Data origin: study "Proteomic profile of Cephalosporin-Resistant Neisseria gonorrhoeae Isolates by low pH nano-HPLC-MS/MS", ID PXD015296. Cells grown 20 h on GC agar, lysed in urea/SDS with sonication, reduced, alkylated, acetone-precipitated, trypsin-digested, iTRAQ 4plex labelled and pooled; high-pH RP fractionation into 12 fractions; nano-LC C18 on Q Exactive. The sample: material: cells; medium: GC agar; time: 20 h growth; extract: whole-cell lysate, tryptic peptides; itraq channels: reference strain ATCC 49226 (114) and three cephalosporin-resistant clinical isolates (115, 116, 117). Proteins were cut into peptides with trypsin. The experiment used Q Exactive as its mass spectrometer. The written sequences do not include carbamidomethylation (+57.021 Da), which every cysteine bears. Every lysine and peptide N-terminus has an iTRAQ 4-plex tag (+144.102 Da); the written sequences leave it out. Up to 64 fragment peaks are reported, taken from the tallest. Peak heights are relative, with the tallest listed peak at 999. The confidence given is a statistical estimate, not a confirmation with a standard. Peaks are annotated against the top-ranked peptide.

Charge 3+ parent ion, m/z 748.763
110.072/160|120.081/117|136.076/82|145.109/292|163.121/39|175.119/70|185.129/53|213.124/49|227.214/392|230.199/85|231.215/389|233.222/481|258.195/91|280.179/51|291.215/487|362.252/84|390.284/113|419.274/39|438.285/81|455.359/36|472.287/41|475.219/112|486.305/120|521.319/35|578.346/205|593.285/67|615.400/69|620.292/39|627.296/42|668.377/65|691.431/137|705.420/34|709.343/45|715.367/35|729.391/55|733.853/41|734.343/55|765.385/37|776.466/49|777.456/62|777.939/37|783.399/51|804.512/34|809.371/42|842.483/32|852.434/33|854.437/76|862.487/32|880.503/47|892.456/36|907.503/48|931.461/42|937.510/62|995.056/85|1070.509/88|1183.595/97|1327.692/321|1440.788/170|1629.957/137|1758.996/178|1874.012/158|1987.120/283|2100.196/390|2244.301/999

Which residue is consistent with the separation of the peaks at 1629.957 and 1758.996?
With a residue mass of 129.043, glutamate (E) matches the gap of 129.039.

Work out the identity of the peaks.
291.215 y1, 390.284 y2, 521.319 y3, 578.346 y4, 691.431 y5, 804.512 y6, 1629.957 y14, 1758.996 y15, 1874.012 y16, 937.510 y16^2, 1987.120 y17, 258.195 b1, 486.305 b3, 729.391 b6, 842.483 b7, 1327.692 b11, 1440.788 b12, 862.487 b15^2, 230.199 a1, 2244.301 precursor, 145.109 cleaved tag

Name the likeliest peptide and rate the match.
#1 IIDEGGLVRDDIIIGMVK - 90%

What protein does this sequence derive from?
Adenylate kinase (adk, P49979), residues 52 to 69.

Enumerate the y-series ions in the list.
y1, y2, y3, y4, y5, y6, y14, y15, y16 and y17.

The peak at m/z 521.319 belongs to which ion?
The peak at m/z 521.319 is y3: the last 3 residues (MVK), charge 1+.

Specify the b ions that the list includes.
b1, b3, b6, b7, b11, b12 and b15.